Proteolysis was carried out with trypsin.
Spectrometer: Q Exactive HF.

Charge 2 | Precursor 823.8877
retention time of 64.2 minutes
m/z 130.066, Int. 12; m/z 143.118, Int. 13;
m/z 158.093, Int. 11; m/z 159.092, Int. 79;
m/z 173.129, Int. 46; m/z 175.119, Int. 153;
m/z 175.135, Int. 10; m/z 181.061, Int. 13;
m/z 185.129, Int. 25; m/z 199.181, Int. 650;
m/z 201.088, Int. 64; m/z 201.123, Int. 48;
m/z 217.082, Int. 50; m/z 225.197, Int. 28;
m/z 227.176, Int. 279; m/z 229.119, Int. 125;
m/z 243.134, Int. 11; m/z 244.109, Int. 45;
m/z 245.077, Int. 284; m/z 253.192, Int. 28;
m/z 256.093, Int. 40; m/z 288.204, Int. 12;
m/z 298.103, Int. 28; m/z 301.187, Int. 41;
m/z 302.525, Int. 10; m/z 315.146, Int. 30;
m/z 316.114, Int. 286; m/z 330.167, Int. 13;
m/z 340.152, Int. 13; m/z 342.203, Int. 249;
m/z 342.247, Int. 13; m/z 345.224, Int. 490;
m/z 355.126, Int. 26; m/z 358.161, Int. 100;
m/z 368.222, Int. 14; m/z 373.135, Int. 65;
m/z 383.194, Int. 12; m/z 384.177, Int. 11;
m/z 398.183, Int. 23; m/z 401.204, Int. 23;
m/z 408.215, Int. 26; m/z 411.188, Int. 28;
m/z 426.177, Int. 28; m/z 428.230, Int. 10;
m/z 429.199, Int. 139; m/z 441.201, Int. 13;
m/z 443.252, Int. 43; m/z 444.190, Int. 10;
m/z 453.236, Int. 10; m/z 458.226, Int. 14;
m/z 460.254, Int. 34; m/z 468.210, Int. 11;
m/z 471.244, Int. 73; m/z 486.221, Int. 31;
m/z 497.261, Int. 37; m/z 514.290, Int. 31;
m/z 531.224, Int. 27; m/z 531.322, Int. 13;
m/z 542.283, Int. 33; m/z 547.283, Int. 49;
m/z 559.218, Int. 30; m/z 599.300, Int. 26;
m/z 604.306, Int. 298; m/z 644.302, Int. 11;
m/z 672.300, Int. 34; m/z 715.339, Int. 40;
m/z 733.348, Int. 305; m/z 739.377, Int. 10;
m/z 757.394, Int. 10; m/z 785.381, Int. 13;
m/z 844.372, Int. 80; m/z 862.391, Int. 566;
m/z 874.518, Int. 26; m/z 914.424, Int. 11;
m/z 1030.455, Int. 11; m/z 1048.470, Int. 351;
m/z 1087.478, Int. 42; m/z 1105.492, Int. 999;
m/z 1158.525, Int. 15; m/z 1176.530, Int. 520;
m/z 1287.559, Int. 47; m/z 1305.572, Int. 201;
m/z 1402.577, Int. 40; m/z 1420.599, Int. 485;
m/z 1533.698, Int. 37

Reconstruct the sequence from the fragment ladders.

Precursor m/z 823.8877 at 2+ works out to 1645.761 Da neutral mass.

y ions, from the C-terminus, starting at water plus a proton (19.018):
y1 175.119: +156.101 = R
y2 288.204: +113.085 = L/I
y3 345.224: +57.020 = G
y4 460.254: +115.030 = D
y5 547.283: +87.029 = S
y6 604.306: +57.023 = G
y7 733.348: +129.042 = E
y8 862.391: +129.043 = E
y9 1048.470: +186.079 = W
y10 1105.492: +57.022 = G
y11 1176.530: +71.038 = A
y12 1305.572: +129.042 = E
y13 1420.599: +115.027 = D
Gap between the last y ion and the whole peptide (MH+): 226.17 = perhaps L/I + L/I

b series, read from the N-terminus, starting from a proton (1.007):
b2 227.176: +226.169 = perhaps L/I + L/I
b3 342.203: +115.027 = D
b4 471.244: +129.041 = E
b5 542.283: +71.039 = A
b6 599.300: +57.017 = G
b7 785.381: +186.081 = W
b8 914.424: +129.043 = E

These singly charged ions give only part of the sequence: [226.169 Da]DEAGWEEGSDGLR. Any L could be I.

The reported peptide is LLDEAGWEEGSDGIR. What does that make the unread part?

- LL: calculated 226.168, observed 226.169
Total: 1645.758 Da calculated, 1645.761 Da from the precursor.

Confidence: confident
Interpreted peaks: y1-NH3 (158.09) | Imm-W (159.09) | y1 (175.12) | a2 (199.18) | int. EA (201.09) | int. LD-CO (201.12) | int. DE-CO (217.08) | b2 (227.18) | int. LD (229.12) | int. GW (244.11) | int. DE (245.08) | y2 (288.20) | int. DEA-H2O (298.10) | int. AGW (315.15) | int. DEA (316.11) | int. LDE-H2O (340.15) | b3 (342.20) | y3 (345.22) | int. LDE (358.16) | int. DEAG (373.14) | int. LDEA (429.20) | a4 (443.25) | int. EAGW (444.19) | b4-H2O (453.24) | y4 (460.25) | b4 (471.24) | a5 (514.29) | b5 (542.28) | y5 (547.28) | b6 (599.30) | y6 (604.31) | y7-H2O (715.34) | y7 (733.35) | a7 (757.39) | b7 (785.38) | y8-H2O (844.37) | y8 (862.39) | b8 (914.42) | y9-H2O (1030.46) | y9 (1048.47) | y10-H2O (1087.48) | y10 (1105.49) | y11-H2O (1158.53) | y11 (1176.53) | y12-H2O (1287.56) | y12 (1305.57) | y13-H2O (1402.58) | y13 (1420.60)